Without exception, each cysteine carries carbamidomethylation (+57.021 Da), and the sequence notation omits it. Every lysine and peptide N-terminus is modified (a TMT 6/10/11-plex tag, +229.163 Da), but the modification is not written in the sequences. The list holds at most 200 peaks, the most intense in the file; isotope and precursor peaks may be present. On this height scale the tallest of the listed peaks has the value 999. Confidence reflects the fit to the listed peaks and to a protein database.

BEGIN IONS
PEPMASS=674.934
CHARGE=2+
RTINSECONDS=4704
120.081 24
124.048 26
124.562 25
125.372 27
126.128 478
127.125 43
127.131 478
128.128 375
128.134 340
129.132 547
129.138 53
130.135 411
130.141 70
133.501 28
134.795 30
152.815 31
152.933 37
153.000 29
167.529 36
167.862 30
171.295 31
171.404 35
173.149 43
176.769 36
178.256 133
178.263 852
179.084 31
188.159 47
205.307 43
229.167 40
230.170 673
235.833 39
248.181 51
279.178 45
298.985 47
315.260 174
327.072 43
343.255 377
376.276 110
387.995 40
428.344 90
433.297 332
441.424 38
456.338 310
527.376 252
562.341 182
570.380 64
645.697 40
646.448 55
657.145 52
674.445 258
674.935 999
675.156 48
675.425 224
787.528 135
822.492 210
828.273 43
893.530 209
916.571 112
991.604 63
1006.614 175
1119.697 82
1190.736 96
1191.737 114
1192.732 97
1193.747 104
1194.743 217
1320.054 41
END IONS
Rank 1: LLAFLEGK
Match confidence: very strong, 99%
Other candidates: none found
PTMs: only the fixed ones | Chemical formula: C59[13C]8H111N11[15N]2O15 | Explained intensity: 67% | Bonds covered: 6 of 7 | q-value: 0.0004 | Neutral mass: 1347.853 Da | Residues whose order the peaks leave open: F4-L5
Fragment ions:
120.081 Imm-F
126.128 reporter
127.125 reporter
127.131 reporter
128.128 reporter
128.134 reporter
129.132 reporter
129.138 reporter
130.135 reporter
130.141 reporter
230.170 cleaved tag
315.260 a1
343.255 b1
376.276 y1
428.344 a2
433.297 y2
456.338 b2
527.376 b3
562.341 y3
674.935 precursor^2+
787.528 b5
822.492 y5
893.530 y6
916.571 b6
1006.614 y7

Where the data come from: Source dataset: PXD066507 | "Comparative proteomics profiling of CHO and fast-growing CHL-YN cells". The sample is from Cricetulus griseus. Experimental condition: tmt channels: CHO-K1-IgG cells, CHL-YN-IgG cells, lung tissue (triplicates); fraction: 23. The digestion used trypsin. Fragmentation by HCD; spectra measured on Orbitrap Fusion Lumos.